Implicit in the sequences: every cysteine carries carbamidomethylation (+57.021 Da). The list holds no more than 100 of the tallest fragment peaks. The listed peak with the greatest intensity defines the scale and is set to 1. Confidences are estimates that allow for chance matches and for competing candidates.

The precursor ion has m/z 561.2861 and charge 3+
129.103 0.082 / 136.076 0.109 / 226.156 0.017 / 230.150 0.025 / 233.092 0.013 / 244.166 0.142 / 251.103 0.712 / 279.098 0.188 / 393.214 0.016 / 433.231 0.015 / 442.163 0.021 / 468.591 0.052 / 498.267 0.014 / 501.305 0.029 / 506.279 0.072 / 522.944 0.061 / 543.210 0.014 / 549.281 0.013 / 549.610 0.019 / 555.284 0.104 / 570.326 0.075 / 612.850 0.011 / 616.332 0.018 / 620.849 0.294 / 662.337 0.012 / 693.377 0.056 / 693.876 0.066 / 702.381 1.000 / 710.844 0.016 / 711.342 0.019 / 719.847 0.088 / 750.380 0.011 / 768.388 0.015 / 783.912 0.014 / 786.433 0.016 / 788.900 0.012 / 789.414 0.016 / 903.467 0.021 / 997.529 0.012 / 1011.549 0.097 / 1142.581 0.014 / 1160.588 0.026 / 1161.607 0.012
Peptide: DYYTKPQGLDKEPK (0.99)
Mods: none
Intensity explained: 94%
Bonds covered: 9 of 13
Protein: Ankyrin repeat and MYND domain-containing protein 2 (ANKMY2, Q8IV38)
Residues: 142-155
Organism: Homo sapiens
Fragment ions:
702.381: y12^2
251.103: a2
620.849: y11^2
279.098: b2
244.166: y2
136.076: imm. Y
555.284: prec-18^3
1011.549: y9
719.847: b12^2
129.103: y1-18
570.326: y10^2
506.279: y9^2
693.876: y12-18^2 M+1
522.944: y13^3
693.377: y12-18^2
468.591: y12^3
501.305: y4
230.150: TK internal
442.163: b3
711.342: b12-18^2 M+1
616.332: y5
226.156: y2-18
786.433: y7
710.844: b12-18^2
393.214: YTK internal
543.210: b4
783.912: y13^2

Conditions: The sample under study is from Homo sapiens. How were the ions fragmented? By HCD.